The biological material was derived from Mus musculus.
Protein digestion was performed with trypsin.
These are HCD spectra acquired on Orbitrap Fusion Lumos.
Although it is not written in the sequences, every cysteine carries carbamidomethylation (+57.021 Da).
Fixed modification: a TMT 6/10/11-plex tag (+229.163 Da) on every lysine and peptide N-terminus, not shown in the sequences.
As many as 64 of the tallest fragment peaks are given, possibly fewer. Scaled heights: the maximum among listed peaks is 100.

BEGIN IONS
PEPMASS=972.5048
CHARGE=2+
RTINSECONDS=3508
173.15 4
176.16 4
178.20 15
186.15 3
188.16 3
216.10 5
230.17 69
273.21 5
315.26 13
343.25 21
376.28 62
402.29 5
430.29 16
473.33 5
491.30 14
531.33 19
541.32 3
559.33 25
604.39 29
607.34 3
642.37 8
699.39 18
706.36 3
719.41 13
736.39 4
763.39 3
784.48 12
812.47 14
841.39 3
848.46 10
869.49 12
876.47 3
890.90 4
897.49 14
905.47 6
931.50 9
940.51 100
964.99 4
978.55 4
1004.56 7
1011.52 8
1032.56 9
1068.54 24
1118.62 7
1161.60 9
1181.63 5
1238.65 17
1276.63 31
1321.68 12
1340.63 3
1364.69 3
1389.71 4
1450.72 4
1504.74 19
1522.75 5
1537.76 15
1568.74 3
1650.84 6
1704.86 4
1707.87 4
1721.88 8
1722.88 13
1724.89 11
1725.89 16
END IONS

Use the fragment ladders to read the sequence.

The neutral mass calculated from the precursor m/z 972.5048 and charge 2+ is 1942.995 Da.

For the y series, read from the C-terminus and start from water plus a proton (19.018):
y1 376.28: +357.26 = K(+229.16)
y2 491.30: +115.02 = D
y3 604.39: +113.09 = L/I
y4 719.41: +115.02 = D
y5 848.46: +129.05 = E
y6 1011.52: +163.06 = Y
y7 1068.54: +57.02 = G
y8 1181.63: +113.09 = L/I
y9 1238.65: +57.02 = G
Gap from the last y ion to MH+: 705.35 = a gap of unknown composition

b ions, from the N-terminus, starting at a proton (1.007):
b1 343.25: +342.24 = L/I with the terminal +229.16
b2 430.29: +87.04 = S
b3 559.33: +129.04 = E
b4 706.36: +147.03 = M(+15.99)
b5 763.39: +57.03 = G
b6 876.47: +113.08 = L/I
b? 1340.63: +464.16 = a gap of unknown composition
b? 1568.74: +228.11 = possibly D + L/I, or E + V, or M + P
Last b ion to MH+ minus water: 357.25 = K(+229.16)

The spectrum matches LSEM(ox)GLGYEDIDK, whose calculated mass is 1942.996 Da. These steps cannot tell L from I.

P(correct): 0.99
Peak assignments:
230.17,whole tag
315.26,a1+
343.25,b1+
376.28,y1+
402.29,a2+
430.29,b2+
491.30,y2+
531.33,a3+
541.32,b3-H2O+
559.33,b3+
604.39,y3+
642.37,b4-CH4SO+
699.39,b5-CH4SO+
706.36,b4+
719.41,y4+
763.39,b5+
812.47,b6-CH4SO+
848.46,y5+
869.49,b7-CH4SO+
876.47,b6+
940.51,precursor-CH4SO++
1011.52,y6+
1032.56,b8-CH4SO+
1068.54,y7+
1161.60,b9-CH4SO+
1181.63,y8+
1238.65,y9+
1276.63,b10-CH4SO+
1321.68,y10-CH4SO+
1340.63,b10+
1389.71,b11-CH4SO+
1450.72,y11-CH4SO+
1504.74,b12-CH4SO+
1537.76,y12-CH4SO+
1568.74,b12+